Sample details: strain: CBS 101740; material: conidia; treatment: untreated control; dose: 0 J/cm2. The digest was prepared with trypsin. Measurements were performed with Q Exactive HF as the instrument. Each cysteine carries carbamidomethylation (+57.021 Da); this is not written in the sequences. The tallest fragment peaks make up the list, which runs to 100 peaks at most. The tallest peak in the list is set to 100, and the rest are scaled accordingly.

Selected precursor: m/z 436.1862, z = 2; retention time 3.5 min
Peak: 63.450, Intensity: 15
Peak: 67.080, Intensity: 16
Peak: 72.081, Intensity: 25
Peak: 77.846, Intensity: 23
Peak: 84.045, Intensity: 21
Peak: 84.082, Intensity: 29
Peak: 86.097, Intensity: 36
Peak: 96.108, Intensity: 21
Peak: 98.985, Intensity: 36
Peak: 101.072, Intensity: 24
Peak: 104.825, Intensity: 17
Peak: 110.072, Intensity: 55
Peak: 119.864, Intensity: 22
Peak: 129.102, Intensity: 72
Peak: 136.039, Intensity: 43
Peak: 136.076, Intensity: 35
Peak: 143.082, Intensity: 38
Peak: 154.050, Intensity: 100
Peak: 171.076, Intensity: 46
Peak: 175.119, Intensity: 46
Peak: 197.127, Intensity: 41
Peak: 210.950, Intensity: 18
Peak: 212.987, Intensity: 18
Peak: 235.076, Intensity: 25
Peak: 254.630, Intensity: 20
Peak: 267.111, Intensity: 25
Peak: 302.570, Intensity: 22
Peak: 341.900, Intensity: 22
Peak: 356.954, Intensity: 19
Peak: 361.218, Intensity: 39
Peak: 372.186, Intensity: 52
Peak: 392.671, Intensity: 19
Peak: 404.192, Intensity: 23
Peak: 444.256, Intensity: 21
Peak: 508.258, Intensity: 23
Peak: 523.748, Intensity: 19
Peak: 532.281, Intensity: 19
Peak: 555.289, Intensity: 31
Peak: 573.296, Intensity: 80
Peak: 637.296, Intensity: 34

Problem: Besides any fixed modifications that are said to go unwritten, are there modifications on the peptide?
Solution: Yes: oxidation on M2 and oxidation on M4.

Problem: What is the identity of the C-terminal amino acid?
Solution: It is arginine (R).

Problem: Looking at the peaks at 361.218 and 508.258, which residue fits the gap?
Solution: Observed 147.040, residue mass 147.035, matched to methionine (M) with oxidation.

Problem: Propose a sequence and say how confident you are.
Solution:
1. SM(+15.99)EM(+15.99)VSR [very strong, 99%]

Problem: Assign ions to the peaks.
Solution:
72.081	immonium V
84.045	immonium E-H2O
171.076	b(2)-CH4SO
175.119	y(1)
235.076	b(2)
254.630	y(4)++
361.218	y(3)
392.671	y(6)++
444.256	y(4)-CH4SO
508.258	y(4)
573.296	y(5)-CH4SO
637.296	y(5)